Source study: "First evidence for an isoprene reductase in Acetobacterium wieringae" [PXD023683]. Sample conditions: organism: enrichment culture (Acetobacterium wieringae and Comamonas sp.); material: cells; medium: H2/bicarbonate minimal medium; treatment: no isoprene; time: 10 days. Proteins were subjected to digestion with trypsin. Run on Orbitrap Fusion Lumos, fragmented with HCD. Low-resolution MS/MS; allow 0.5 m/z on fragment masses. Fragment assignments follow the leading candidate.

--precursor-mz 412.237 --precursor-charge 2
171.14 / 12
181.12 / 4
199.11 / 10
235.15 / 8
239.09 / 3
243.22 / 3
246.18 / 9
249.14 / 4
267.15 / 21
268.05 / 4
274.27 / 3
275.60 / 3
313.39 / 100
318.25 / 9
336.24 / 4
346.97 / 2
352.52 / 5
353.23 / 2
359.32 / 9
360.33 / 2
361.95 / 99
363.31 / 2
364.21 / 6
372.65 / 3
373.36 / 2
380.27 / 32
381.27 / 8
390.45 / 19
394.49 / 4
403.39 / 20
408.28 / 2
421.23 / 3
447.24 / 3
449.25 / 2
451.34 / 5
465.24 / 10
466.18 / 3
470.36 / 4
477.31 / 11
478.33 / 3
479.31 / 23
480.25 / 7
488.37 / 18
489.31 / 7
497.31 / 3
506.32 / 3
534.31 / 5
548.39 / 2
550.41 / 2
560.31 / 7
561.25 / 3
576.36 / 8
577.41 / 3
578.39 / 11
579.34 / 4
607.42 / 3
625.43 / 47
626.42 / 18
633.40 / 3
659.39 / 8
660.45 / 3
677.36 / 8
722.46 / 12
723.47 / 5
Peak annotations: y2 +VK 246.18 | y3 +I 359.32 | y4 +E 488.37 | y5 +H 625.43 | y5++ 313.39 | y6 +P 722.46 | y6++ 361.95 | b2 +TP 199.11 | b3 +H 336.24 | b4 +E 465.24 | b5 +I 578.39 | b6 +V 677.36 | y4-H2O 470.36 | y5-H2O 607.42 | b2-H2O 181.12 | b3-H2O 318.25 | b4-H2O 447.24 | b5-H2O 560.31 | b6-H2O 659.39 | a2 171.14 | p-H2O++ 403.39 | y3 iso1 360.33 | b4 iso1 466.18 | y4 iso1 489.31 | b5-H2O iso1 561.25 | b5 iso1 579.34 | y5 iso1 626.42 | b6-H2O iso1 660.45 | y6 iso1 723.47
Call: TPHEIVK
Confidence: 99%
PTMs: none
Monoisotopic mass: 822.4600 Da
Share of listed intensity explained: 68%
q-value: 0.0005
Observed mass: 822.459 Da